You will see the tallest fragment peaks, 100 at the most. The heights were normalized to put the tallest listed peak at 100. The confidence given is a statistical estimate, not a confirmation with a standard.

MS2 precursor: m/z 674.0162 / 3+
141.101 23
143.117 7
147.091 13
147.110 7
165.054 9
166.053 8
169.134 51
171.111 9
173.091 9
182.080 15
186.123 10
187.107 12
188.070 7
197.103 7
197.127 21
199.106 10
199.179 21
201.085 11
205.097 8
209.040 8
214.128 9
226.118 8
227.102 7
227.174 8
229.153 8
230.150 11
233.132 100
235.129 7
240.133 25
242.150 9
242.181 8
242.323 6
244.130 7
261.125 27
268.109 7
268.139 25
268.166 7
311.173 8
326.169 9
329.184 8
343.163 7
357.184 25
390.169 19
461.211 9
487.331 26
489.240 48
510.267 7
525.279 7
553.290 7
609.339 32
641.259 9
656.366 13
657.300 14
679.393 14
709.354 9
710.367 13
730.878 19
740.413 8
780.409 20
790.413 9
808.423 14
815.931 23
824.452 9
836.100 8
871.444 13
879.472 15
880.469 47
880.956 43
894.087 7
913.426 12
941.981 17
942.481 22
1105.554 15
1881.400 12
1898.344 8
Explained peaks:
* 182.080 = y1
* 679.393 = y6
* 808.423 = y7
* 879.472 = y8
* 1105.554 = y10
* 553.290 = y10++
* 730.878 = y13++
* 780.409 = y14++
* 815.931 = y15++
* 880.469 = y16++
* 261.125 = b2
* 390.169 = b3
* 461.211 = b4
* 790.413 = y7-H2O
* 871.444 = y16-H2O++
* 197.127 = b2-CH4SO
* 326.169 = b3-CH4SO
* 233.132 = a2
* 242.150 = internal AVA
Top hit: M(ox)IEAVARQPEAEGRVGKY
Conf.: secure
Mass error: +3.0 ppm
Matched intensity: 35%
Bond coverage: 9 of 17
Precursor neutral mass: 2019.027 Da

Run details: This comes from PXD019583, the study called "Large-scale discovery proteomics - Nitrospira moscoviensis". In terms of species, the sample is from Nitrospira moscoviensis. Sample details: strain: M-1; genome: NZ_CP011801.1; material: cells; medium: NOB mineral salts medium with nitrite; setting: membrane bioreactor, steady state; extract: membrane protein fraction (DDM solubilised). Cleavage enzyme: chymotrypsin. Instrument: Q Exactive.